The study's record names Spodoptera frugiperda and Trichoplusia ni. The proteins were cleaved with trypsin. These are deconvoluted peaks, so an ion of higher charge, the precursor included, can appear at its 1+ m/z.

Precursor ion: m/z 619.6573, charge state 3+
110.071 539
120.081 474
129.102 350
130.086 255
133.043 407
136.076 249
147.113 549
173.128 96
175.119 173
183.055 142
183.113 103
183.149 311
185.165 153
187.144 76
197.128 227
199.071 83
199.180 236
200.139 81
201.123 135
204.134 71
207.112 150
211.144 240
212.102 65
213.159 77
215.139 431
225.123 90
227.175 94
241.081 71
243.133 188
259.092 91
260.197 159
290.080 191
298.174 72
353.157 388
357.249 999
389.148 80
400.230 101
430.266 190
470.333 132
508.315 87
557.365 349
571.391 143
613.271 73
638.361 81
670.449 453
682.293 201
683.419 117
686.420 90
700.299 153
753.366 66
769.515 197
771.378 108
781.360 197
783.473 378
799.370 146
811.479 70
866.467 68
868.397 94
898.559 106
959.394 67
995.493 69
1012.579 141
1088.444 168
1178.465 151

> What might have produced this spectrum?
TNHPYSVC[Carbamidomethyl]EVISLPIK, 99%

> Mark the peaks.
110.07 -> imm(H), 129.10 -> y1-H2O, 130.09 -> y1-NH3, 133.04 -> imm(C(cam)), 136.08 -> imm(Y), 147.11 -> y1, 173.13 -> internal-IS-CO, 183.11 -> internal-IS-H2O, 183.15 -> internal-LP-CO, 185.17 -> internal-VI-CO, 199.07 -> b2-NH3, 201.12 -> internal-IS, 211.14 -> internal-LP, 213.16 -> internal-VI, 260.20 -> y2, 290.08 -> internal-C[Carbamidomethyl]E, 298.17 -> internal-SLP, 353.16 -> b3, 357.25 -> y3, 389.15 -> internal-VC[Carbamidomethyl]E, 470.33 -> y4, 557.37 -> y5, 613.27 -> b5, 670.45 -> y6, 682.29 -> b6-H2O, 700.30 -> b6, 769.52 -> y7, 771.38 -> a7, 781.36 -> b7-H2O, 799.37 -> b7, 898.56 -> y8, 959.39 -> b8, 1088.44 -> b9

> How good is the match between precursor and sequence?
The calculated m/z is 619.6573, so the error is -0.1 ppm.

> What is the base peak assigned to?
For m/z 357.249, the assignment is y3: the last 3 residues (PIK), charge 1+.

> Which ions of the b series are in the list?
b3, b5, b6, b7, b8 and b9.